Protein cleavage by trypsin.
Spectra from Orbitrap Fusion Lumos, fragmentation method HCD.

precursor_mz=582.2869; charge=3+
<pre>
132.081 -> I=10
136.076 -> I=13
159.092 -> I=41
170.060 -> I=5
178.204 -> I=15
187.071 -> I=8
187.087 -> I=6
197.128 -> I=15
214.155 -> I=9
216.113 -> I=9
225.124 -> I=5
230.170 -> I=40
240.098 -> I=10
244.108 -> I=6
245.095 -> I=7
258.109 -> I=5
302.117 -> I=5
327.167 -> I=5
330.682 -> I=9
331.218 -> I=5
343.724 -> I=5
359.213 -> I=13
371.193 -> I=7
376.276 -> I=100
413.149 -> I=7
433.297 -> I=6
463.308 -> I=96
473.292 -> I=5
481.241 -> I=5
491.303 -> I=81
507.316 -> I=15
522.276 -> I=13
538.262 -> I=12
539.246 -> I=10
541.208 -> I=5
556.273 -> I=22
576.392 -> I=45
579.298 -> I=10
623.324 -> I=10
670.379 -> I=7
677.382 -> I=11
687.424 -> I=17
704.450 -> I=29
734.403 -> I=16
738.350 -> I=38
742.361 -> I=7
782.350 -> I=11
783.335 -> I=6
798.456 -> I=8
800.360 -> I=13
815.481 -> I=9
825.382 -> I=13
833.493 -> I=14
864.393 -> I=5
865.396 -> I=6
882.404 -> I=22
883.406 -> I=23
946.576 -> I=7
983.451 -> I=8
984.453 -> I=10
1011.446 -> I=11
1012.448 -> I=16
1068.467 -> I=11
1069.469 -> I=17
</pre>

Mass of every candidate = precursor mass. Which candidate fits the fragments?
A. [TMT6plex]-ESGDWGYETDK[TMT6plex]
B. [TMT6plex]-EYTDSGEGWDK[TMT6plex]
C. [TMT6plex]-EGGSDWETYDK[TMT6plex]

The answer is B.

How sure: 0.99
Fragment assignments:
- y1, 376.276
- y2, 491.303
- y3, 677.382
- y4, 734.403
- b1, 359.213
- b2, 522.276
- b3, 623.324
- b4, 738.350
- b5, 825.382
- b6, 882.404
- b7, 1011.446
- b8, 1068.467
- y2-H2O, 473.292
- y3-NH3^2, 330.682
- b6-H2O, 864.393
- a1, 331.218
- a7, 983.451
- int. GE, 187.071
- int. GW-CO, 216.113
- int. GW, 244.108
- Imm-Y, 136.076
- Imm-W, 159.092
- whole tag, 230.170
- b6 13C, 883.406
- a7 13C, 984.453